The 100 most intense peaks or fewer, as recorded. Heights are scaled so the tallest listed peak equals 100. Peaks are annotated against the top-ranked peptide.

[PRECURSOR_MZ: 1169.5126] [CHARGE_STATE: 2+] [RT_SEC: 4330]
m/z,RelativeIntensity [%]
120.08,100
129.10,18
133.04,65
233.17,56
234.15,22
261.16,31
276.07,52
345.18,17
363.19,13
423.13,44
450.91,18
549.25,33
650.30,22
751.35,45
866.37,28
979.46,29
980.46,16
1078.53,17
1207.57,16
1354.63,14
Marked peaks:
120.08 immonium F
129.10 y1-H2O+
133.04 immonium C(cam)
233.17 a2+
234.15 y2+
261.16 b2+
276.07 int(C(cam)D)
345.18 y3-H2O+
363.19 y3+
423.13 int(FC(cam)D)
549.25 y5+
650.30 y6+
751.35 y7+
866.37 y8+
979.46 y9+
980.46 y9+ isotope
1078.53 y10+
1207.57 y11+
1354.63 y12+
Rank 1: LFC(cam)DFGDEFEVLDTTGEESK - confident, 99%
Formula: C102H148N22O39S
Mass error: +4.8 ppm
Observed mass: 2337.011 Da
Stretches of unproven order: L1-F2, C3-E8, G16-E17, S19-K20

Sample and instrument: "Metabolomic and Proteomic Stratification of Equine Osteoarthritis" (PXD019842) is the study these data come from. Species of origin: Equus caballus. Sample conditions: material: synovial fluid; extract: ProteoMiner depleted. Proteins were proteolysed with trypsin. Data were collected on Q Exactive.